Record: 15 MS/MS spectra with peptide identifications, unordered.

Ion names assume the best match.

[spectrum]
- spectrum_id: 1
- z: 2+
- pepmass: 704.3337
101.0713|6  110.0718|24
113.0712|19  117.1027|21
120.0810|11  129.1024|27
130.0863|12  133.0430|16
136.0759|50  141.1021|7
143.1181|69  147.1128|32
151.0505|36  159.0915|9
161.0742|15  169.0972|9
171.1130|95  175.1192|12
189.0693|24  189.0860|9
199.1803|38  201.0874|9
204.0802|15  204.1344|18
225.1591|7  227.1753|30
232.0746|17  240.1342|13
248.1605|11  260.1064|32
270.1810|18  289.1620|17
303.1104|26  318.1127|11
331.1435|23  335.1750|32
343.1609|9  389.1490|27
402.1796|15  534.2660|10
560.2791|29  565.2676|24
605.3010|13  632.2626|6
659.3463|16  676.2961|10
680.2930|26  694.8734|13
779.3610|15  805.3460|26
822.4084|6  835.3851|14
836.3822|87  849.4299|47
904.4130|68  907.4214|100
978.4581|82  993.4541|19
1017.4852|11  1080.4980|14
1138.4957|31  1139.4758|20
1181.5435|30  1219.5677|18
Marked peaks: 147.1128 is y1, 204.1344 is y2, 335.1750 is y3, 565.2676 is y5, 680.2930 is y6, 779.3610 is y7, 836.3822 is y8, 907.4214 is y9, 978.4581 is y10, 1138.4957 is y11, 171.1130 is b2, 270.1810 is b3, 129.1024 is y1-H2O, 130.0863 is y1-NH3, 143.1181 is a2, 161.0742 is internal-MG-CO, 189.0693 is internal-MG, 204.0802 is internal-C(cam)A-CO, 232.0746 is internal-C(cam)A, 260.1064 is internal-VC(cam), 303.1104 is internal-C(cam)AA, 318.1127 is internal-EMG, 331.1435 is internal-VC(cam)A, 343.1609 is internal-AGVD, 402.1796 is internal-VC(cam)AA, 133.0430 is imm C(cam)
Interpretation: AVVC(cam)AAGVDTEMGK
Match probability: 99%

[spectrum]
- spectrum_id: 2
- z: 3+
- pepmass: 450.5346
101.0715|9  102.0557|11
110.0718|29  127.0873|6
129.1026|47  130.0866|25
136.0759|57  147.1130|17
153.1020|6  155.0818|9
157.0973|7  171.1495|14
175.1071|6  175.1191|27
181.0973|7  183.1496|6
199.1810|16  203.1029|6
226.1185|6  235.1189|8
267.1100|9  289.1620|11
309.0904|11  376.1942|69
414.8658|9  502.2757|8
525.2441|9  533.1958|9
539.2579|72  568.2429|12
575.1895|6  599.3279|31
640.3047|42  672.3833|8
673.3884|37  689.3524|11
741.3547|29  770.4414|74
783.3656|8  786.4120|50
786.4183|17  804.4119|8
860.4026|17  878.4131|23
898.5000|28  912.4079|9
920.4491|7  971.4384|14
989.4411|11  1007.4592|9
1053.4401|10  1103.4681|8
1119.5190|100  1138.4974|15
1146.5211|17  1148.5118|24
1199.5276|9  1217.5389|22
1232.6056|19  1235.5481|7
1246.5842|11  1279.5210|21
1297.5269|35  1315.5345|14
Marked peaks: 175.1191 is y1, 289.1620 is y2, 376.1942 is y3, 539.2579 is y4, 640.3047 is y5, 741.3547 is y6, 878.4131 is y7, 1007.4592 is y8, 1138.4974 is y9, 1235.5481 is y10, 860.4026 is y7-H2O, 989.4411 is y8-H2O, 1217.5389 is y10-H2O, 102.0557 is imm E, 110.0718 is imm H, 136.0759 is imm Y
Interpretation: NPMEHTTYSNR
Match probability: 99%

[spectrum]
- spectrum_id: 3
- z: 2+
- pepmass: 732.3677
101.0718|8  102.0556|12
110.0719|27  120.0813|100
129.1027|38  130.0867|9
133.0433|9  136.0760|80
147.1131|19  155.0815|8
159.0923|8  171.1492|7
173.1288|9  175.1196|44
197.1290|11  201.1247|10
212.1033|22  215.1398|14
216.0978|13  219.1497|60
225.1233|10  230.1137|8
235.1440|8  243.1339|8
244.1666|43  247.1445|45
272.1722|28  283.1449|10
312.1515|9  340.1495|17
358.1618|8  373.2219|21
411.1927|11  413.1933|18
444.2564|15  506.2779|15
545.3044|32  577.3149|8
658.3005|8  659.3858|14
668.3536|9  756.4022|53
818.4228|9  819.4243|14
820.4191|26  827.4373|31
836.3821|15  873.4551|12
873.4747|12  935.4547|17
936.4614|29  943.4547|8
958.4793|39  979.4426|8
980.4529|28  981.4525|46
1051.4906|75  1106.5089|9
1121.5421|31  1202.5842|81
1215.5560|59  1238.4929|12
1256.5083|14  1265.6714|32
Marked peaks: 175.1196 is y1, 756.4022 is y8, 827.4373 is y9, 958.4793 is y10, 1121.5421 is y11, 230.1137 is b3, 212.1033 is b3-H2O, 102.0556 is imm E, 136.0760 is imm Y
Interpretation: GTALYMAPEVAAGGR
Match probability: 90%

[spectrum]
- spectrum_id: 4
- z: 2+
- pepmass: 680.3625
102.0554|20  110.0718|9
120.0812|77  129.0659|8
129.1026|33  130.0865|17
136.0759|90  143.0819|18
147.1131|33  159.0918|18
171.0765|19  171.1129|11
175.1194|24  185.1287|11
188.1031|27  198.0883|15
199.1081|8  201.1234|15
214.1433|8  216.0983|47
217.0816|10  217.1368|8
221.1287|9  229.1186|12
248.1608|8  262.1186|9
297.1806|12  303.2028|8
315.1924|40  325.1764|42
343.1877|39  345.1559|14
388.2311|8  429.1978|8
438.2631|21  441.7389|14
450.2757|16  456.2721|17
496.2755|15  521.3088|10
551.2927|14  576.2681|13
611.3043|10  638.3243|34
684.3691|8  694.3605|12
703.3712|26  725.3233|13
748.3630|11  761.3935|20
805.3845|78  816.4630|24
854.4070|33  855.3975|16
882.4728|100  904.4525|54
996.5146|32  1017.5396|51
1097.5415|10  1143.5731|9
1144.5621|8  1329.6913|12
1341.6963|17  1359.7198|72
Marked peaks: 175.1194 is y1, 703.3712 is y6, 816.4630 is y7, 229.1186 is b2, 343.1877 is y6-H2O^2+, 855.3975 is b8-H2O, 1097.5415 is b10-NH3, 201.1234 is a2, 1359.7198 is precursor, 102.0554 is imm E
Interpretation: IDSEVLSELQAR
Match probability: 90%

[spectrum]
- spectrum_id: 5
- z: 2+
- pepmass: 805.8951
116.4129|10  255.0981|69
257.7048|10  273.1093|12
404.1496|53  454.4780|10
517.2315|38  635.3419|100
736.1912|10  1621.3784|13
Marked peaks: 635.3419 is y5, 273.1093 is b2, 404.1496 is b3, 517.2315 is b4, 255.0981 is b2-H2O
Interpretation: (ac)-TEMLSC(cam)LVPYLDK
Match probability: 90%

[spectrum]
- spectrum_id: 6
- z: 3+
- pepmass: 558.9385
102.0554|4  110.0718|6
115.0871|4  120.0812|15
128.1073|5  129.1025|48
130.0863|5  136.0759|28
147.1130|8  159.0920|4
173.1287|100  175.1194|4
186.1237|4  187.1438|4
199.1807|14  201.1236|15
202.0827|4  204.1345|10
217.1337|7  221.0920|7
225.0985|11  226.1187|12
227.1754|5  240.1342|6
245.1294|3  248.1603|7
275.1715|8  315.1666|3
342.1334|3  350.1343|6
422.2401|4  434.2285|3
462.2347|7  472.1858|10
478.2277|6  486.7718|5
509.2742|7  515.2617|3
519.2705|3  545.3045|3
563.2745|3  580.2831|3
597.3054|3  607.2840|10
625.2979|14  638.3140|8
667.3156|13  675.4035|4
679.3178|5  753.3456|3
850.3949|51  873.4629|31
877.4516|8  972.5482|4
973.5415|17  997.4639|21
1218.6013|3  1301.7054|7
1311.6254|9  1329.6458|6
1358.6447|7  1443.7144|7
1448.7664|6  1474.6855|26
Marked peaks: 147.1130 is y1, 204.1345 is y2, 275.1715 is y3, 422.2401 is y4, 509.2742 is y5, 638.3140 is y6, 753.3456 is y7, 850.3949 is y8, 997.4639 is y9, 1311.6254 is y12, 1474.6855 is y13, 201.1236 is b2, 129.1025 is y1-H2O, 130.0863 is y1-NH3, 186.1237 is y2-H2O, 173.1287 is a2, 217.1337 is internal-FP-CO, 221.0920 is internal-YG, 245.1294 is internal-FP, 315.1666 is internal-GEK, 350.1343 is internal-YGE, 462.2347 is internal-GEKF, 478.2277 is internal-YGEK, 102.0554 is imm E, 120.0812 is imm F, 136.0759 is imm Y
Interpretation: SIYGEKFPDESFAGK
Match probability: 99%

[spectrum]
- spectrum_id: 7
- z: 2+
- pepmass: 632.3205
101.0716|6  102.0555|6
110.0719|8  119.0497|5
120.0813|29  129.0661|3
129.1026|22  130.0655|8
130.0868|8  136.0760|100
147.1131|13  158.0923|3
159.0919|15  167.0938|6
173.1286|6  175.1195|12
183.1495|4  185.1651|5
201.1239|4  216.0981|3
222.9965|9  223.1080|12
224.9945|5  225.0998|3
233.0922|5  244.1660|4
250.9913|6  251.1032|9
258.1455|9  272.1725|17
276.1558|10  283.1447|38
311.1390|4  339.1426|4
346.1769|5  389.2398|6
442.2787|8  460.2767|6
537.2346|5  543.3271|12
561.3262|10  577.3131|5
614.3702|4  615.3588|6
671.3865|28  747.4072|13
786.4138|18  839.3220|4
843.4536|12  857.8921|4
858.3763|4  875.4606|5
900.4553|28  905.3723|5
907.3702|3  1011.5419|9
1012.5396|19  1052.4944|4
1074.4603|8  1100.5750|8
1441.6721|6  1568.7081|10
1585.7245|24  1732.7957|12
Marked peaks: 175.1195 is y1, 272.1725 is y2, 442.2787 is y4, 543.3271 is y5, 614.3702 is y6, 671.3865 is y7, 786.4138 is y8, 900.4553 is y9, 1100.5750 is y11, 251.1032 is b2, 158.0923 is y1-NH3, 233.0922 is b2-H2O, 346.1769 is b3-H2O, 223.1080 is a2, 136.0760 is imm Y
Interpretation: YSLNDGATGIPR
Match probability: 99%

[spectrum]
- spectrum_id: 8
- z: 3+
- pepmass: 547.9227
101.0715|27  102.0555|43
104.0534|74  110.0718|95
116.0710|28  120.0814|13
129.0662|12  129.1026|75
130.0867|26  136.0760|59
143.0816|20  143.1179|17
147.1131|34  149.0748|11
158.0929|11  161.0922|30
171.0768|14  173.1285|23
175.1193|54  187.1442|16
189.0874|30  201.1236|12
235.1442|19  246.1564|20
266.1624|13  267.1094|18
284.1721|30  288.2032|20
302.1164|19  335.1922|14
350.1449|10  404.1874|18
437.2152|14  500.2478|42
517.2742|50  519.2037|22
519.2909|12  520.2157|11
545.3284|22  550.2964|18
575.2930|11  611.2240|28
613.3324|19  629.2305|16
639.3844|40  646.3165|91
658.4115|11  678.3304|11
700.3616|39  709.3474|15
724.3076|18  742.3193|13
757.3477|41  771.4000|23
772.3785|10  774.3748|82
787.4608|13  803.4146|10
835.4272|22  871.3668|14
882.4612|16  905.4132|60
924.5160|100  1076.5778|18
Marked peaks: 147.1131 is y1, 284.1721 is y2, 500.2478 is y4, 613.3324 is y5, 700.3616 is y6, 771.4000 is y7, 629.2305 is b5, 742.3193 is b6, 871.3668 is b7, 129.1026 is y1-H2O, 130.0867 is y1-NH3, 266.1624 is y2-H2O, 350.1449 is b3-H2O, 611.2240 is b5-H2O, 724.3076 is b6-H2O, 102.0555 is a1, 110.0718 is imm H
Interpretation: ETHC(cam)TLEASLSEHK
Match probability: 99%

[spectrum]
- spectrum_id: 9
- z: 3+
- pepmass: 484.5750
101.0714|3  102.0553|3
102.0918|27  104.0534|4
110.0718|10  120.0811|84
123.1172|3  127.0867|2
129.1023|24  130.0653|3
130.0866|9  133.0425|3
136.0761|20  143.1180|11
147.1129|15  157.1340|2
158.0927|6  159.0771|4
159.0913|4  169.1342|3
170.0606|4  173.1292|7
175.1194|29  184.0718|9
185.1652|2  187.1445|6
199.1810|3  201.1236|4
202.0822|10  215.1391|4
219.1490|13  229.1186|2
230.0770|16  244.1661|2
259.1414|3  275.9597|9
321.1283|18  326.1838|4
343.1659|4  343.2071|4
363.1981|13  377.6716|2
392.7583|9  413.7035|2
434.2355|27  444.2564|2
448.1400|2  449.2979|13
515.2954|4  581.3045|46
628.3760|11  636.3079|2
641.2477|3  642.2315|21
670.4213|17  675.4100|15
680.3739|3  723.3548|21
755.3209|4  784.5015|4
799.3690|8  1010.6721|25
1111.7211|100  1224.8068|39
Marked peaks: 175.1194 is y1, 363.1981 is y3, 434.2355 is y4, 581.3045 is y5, 680.3739 is y6, 158.0927 is y1-NH3, 259.1414 is y2-NH3, 641.2477 is b5-H2O, 642.2315 is b5-NH3, 321.1283 is b5-H2O^2+, 755.3209 is b6-NH3, 377.6716 is b6-H2O^2+, 101.0714 is a1, 104.0534 is imm M, 110.0718 is imm H, 120.0811 is imm F
Interpretation: QMFHDLVFASTR
Match probability: 90%

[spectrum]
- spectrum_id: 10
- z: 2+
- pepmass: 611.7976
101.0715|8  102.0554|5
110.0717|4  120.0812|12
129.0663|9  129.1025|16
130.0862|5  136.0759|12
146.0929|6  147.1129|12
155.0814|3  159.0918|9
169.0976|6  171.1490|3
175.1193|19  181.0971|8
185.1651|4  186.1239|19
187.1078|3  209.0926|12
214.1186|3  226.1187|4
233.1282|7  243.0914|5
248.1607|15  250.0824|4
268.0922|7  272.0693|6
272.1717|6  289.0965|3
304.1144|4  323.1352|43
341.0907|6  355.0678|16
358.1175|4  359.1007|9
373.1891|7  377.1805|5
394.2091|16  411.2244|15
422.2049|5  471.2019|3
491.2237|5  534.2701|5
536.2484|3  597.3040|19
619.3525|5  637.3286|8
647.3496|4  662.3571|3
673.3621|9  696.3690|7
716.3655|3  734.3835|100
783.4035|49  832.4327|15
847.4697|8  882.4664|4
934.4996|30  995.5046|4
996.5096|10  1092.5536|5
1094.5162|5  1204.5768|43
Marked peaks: 175.1193 is y1, 637.3286 is y5, 734.3835 is y6, 847.4697 is y7, 934.4996 is y8, 289.0965 is b2, 716.3655 is y6-H2O, 272.0693 is b2-NH3, 358.1175 is b3-H2O, 359.1007 is b3-NH3, 471.2019 is b4-H2O, 101.0715 is a1, 102.0554 is imm E, 120.0812 is imm F
Interpretation: QC(cam)SLPSFVER
Match probability: 99%

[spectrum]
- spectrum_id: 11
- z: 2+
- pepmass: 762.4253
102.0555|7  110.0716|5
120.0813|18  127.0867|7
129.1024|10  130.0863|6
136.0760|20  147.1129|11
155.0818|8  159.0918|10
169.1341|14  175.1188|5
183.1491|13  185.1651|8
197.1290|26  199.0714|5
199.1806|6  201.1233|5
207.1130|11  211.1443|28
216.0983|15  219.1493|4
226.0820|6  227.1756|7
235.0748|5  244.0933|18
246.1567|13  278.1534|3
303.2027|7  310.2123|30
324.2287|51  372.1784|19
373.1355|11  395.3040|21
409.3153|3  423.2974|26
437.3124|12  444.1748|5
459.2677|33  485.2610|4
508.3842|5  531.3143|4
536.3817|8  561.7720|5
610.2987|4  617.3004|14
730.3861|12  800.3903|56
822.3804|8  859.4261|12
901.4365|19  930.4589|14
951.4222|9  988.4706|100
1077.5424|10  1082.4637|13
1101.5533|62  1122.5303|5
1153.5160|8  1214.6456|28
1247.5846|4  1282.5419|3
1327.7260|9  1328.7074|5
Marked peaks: 175.1188 is y1, 459.2677 is y4, 800.3903 is y7, 901.4365 is y8, 988.4706 is y9, 1101.5533 is y10, 1214.6456 is y11, 1327.7260 is y12, 197.1290 is b2, 310.2123 is b3, 423.2974 is b4, 536.3817 is b5, 169.1341 is a2, 395.3040 is a4, 508.3842 is a5, 183.1491 is internal-PL-CO, 199.1806 is internal-LL-CO, 201.1233 is internal-IS, 211.1443 is internal-PL, 227.1756 is internal-LL, 324.2287 is internal-PLL, 437.3124 is internal-PLLI, 102.0555 is imm E
Interpretation: VPLLISTPEDGVQR
Match probability: 99%

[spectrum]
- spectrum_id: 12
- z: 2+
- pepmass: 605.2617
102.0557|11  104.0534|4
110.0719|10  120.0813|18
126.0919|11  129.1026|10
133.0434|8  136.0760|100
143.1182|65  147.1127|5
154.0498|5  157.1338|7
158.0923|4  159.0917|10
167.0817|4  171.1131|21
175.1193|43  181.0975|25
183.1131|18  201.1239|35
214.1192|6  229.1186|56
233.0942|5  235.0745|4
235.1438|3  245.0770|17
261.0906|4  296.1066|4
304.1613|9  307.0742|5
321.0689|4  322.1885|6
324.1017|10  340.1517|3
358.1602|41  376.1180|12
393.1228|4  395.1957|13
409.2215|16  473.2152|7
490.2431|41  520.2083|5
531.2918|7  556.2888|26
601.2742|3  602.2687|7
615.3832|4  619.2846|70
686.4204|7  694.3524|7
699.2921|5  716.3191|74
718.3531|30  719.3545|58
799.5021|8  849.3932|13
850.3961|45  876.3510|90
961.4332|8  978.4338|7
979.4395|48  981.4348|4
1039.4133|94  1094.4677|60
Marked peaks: 175.1193 is y1, 322.1885 is y2, 409.2215 is y3, 556.2888 is y4, 716.3191 is y5, 876.3510 is y6, 1039.4133 is y7, 520.2083 is y7^2+, 171.1131 is b2, 158.0923 is y1-NH3, 699.2921 is y5-NH3, 143.1182 is a2, 296.1066 is internal-YC(cam)-CO, 321.0689 is internal-C(cam)C(cam), 324.1017 is internal-YC(cam), 120.0813 is imm F, 133.0434 is imm C(cam), 136.0760 is imm Y
Interpretation: AVYC(cam)C(cam)FSFR
Match probability: 99%

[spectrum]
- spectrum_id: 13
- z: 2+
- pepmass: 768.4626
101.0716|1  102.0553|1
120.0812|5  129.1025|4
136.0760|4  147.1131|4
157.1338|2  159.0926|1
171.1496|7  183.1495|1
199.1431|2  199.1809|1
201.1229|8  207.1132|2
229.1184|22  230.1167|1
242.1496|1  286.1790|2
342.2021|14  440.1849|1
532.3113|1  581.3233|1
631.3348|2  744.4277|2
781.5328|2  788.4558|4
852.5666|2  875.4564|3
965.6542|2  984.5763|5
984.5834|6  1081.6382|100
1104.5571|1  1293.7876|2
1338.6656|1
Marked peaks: 788.4558 is y8, 984.5834 is y10, 1081.6382 is y11, 229.1184 is b2, 342.2021 is b3, 532.3113 is y11-H2O^2+, 201.1229 is a2, 171.1496 is internal-VV-CO, 199.1431 is internal-VV
Interpretation: DLLLPPVGSVVIASR
Match probability: 90%

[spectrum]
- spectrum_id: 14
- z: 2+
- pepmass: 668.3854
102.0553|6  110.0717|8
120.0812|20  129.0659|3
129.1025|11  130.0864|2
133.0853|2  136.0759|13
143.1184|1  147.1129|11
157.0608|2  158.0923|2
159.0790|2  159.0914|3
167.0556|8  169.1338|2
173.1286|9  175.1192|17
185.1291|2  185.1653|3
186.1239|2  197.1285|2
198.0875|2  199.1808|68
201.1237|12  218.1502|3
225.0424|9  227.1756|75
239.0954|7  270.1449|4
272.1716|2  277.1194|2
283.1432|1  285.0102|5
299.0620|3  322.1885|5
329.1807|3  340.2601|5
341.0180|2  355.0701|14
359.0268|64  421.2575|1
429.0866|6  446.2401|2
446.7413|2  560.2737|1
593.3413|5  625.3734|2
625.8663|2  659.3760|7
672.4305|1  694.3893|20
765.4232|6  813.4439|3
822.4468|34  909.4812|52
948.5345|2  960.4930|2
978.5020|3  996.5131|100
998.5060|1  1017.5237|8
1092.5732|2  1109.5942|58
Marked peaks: 175.1192 is y1, 322.1885 is y2, 421.2575 is y3, 593.3413 is y5, 694.3893 is y6, 765.4232 is y7, 822.4468 is y8, 909.4812 is y9, 996.5131 is y10, 1109.5942 is y11, 227.1756 is b2, 340.2601 is b3, 158.0923 is y1-NH3, 446.2401 is y9-H2O^2+, 978.5020 is y10-H2O, 1092.5732 is y11-NH3, 199.1808 is a2, 659.3760 is precursor-H2O^2+, 129.0659 is internal-GA, 173.1286 is internal-LS-CO, 201.1237 is internal-LS, 120.0812 is imm F, 446.7413 is y9-H2O^2+ M+1
Interpretation: LLLSSGATTAVFR
Match probability: 99%

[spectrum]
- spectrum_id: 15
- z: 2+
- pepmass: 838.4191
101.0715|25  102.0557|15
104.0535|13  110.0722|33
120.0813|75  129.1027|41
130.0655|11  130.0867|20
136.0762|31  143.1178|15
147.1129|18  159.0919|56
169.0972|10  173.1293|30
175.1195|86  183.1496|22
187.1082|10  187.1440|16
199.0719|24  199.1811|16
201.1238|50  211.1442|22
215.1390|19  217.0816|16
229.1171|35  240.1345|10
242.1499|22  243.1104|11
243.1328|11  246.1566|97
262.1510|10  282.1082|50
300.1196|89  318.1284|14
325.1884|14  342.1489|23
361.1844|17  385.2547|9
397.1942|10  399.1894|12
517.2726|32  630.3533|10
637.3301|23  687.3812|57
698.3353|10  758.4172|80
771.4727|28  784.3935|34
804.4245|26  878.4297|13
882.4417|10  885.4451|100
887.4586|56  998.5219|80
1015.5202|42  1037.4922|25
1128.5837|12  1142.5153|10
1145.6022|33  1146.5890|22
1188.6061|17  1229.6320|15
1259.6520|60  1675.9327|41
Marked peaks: 175.1195 is y1, 246.1566 is y2, 361.1844 is y3, 637.3301 is y5, 784.3935 is y6, 885.4451 is y7, 998.5219 is y8, 1145.6022 is y9, 1259.6520 is y10, 217.0816 is b2, 318.1284 is b3, 1128.5837 is y9-NH3, 199.0719 is b2-H2O, 300.1196 is b3-H2O, 399.1894 is b4-H2O, 173.1293 is internal-TV-CO, 187.1440 is internal-LT-CO, 201.1238 is internal-TV, 215.1390 is internal-LT, 229.1171 is internal-ID, 120.0813 is imm F, 136.0762 is imm Y
Interpretation: DTTVNFLTFYIDAR
Match probability: 99%

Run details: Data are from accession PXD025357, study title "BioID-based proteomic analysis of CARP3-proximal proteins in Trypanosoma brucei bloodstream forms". Species: Trypanosoma brucei. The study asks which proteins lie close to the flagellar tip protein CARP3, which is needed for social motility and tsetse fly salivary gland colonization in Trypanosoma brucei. Enzymatic digestion was performed using trypsin. Source instrument: Q Exactive. The software merged each recognised isotope cluster into one peak at charge 1.